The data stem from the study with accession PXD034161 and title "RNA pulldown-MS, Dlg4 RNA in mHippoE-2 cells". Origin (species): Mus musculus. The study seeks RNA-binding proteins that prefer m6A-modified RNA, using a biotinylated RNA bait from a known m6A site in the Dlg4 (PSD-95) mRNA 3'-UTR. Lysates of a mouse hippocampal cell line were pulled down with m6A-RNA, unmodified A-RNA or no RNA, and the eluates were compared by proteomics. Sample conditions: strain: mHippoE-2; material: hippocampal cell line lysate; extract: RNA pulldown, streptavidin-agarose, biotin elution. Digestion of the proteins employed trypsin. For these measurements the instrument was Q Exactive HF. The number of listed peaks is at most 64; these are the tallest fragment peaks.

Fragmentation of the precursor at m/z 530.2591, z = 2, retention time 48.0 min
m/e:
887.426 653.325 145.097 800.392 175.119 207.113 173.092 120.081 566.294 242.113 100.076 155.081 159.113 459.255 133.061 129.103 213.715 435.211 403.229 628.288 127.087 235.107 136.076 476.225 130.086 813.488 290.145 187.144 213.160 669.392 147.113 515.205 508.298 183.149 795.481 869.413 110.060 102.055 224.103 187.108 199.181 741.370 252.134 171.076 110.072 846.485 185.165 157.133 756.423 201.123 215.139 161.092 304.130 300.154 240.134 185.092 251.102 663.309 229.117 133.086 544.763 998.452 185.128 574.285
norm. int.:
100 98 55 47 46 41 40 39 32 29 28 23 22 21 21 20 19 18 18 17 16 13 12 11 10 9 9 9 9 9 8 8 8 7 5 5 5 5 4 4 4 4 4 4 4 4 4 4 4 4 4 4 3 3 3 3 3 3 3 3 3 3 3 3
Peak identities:
| m/z | ion |
|---|---|
| 887.426 | y(7) |
| 653.325 | y(5) |
| 145.097 | a(2) |
| 800.392 | y(6) |
| 175.119 | y(1) |
| 207.113 | internal-SF-CO |
| 173.092 | b(2) |
| 120.081 | F immonium |
| 566.294 | y(4) |
| 242.113 | b(3)-H2O |
| 155.081 | b(2)-H2O |
| 435.211 | y(7)-H2O++ |
| 403.229 | y(3) |
| 235.107 | internal-SF |
| 136.076 | Y immonium |
| 290.145 | y(2) |
| 869.413 | y(7)-H2O |
| 201.123 | internal-LD-CO |
| 251.102 | internal-SY |
| 229.117 | internal-LD |
Top hit: ATSFSYLDR [firm]
Calculated mass: 1058.5033 Da
Precursor mass error: +0.4 ppm
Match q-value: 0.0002
Species: Mus musculus
Neutral mass: 1058.504 Da
Order not shown by the fragments: A1-T2